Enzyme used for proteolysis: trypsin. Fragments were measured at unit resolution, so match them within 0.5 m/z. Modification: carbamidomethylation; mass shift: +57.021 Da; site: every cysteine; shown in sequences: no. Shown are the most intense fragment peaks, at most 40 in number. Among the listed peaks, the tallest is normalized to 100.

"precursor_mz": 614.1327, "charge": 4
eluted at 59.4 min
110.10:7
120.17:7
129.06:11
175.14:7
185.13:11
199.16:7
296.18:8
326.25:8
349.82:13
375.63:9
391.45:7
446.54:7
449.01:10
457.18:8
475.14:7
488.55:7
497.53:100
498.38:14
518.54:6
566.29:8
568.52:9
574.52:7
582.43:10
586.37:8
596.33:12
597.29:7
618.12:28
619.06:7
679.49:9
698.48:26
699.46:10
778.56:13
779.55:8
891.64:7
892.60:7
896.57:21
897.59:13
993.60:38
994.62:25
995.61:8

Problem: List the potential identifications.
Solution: {"AKRPLLVLGSQALLPPTPANKLR": 0.99}

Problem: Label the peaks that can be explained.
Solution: 175.14 [y1], 349.82 [y6 2+], 446.54 [b8 2+], 449.01 [y8 2+], 497.53 [y9 2+], 518.54 [b10 2+], 566.29 [b5], 582.43 [b11 2+], 618.12 [b12 2+], 679.49 [b6], 698.48 [y6], 699.46 [y6 isotope], 778.56 [b7], 891.64 [b8], 896.57 [y8], 897.59 [y8 isotope], 993.60 [y9], 994.62 [y9 isotope]

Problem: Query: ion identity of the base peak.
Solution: Ion: y9 2+. m/z: 497.53. Corresponds to the last 9 residues (PPTPANKLR), charge 2+.